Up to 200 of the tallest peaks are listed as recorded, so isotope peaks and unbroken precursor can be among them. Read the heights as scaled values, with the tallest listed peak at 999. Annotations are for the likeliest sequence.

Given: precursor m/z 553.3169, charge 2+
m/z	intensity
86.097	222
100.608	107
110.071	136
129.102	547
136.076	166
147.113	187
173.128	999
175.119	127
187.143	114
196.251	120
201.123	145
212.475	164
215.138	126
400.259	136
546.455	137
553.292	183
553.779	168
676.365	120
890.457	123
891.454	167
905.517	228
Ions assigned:
mz,ion
147.113,y_1
400.259,y_4
676.365,y_6
905.517,y_8
201.123,b_2
129.102,y_1-H2O
173.128,a_2
187.143,internal IT-CO
215.138,internal IT
86.097,immonium L/I
Putative IDs:
1. SITKEFPGVK [0.90]
Chemical formula: C51H84N12O15
Monoisotopic mass: 1104.6179 Da
Bond coverage: 4 of 9
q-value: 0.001
Precursor neutral mass: 1104.619 Da
Residues the ladder does not order: S1-I2, T3-K4, E5-F6, P7-V9

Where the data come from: Origin (species): Microbacterium sp. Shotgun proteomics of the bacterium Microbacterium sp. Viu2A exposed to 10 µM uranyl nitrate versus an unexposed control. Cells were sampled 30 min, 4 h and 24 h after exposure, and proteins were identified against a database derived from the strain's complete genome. Sample conditions: strain: Viu2A. Proteins were cut into peptides with trypsin. The data come from Q Exactive HF.